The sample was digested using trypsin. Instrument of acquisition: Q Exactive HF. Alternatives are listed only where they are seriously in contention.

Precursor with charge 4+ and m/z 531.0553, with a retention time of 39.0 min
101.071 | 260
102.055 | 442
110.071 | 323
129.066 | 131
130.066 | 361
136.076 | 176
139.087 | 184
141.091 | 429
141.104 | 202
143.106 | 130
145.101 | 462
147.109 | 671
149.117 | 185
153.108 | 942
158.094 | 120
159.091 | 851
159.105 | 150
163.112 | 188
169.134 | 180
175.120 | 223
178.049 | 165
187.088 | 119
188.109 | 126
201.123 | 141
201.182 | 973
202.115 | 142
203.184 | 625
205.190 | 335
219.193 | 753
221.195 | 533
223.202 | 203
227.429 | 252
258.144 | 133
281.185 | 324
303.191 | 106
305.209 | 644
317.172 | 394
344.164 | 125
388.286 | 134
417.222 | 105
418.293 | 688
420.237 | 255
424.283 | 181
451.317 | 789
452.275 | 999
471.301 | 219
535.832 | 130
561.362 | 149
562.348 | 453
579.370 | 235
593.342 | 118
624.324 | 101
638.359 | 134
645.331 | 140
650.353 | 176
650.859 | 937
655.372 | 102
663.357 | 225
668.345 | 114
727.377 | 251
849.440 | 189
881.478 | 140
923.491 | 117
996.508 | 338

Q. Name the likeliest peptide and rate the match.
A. [+304.2054]-FWK[+304.2054]DDLEQK[+304.2054] - 99%

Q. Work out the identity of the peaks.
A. 452.275 [b1], 650.859 [b5(2+)], 159.091 [W immonium], 451.317 [y1], 562.348 [y2-17], 102.055 [E immonium], 101.071 [Q immonium], 579.370 [y2], 663.357 [int K[+304.2054]DD], 849.440 [int WK[+304.2054]DD], 424.283 [a1], 561.362 [y2-18], 638.359 [b2], 535.832 [b3(2+)], 593.342 [b4(2+)]

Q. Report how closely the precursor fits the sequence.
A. Theoretical m/z = 531.0581, thus error = -5.3 ppm.

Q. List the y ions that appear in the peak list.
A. y1 and y2.

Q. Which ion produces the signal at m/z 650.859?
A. The peak at m/z 650.859 is assigned to b5(2+), which represents the first 5 residues (FWKDD), charge 2+.

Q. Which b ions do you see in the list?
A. b1, b2, b3, b4 and b5.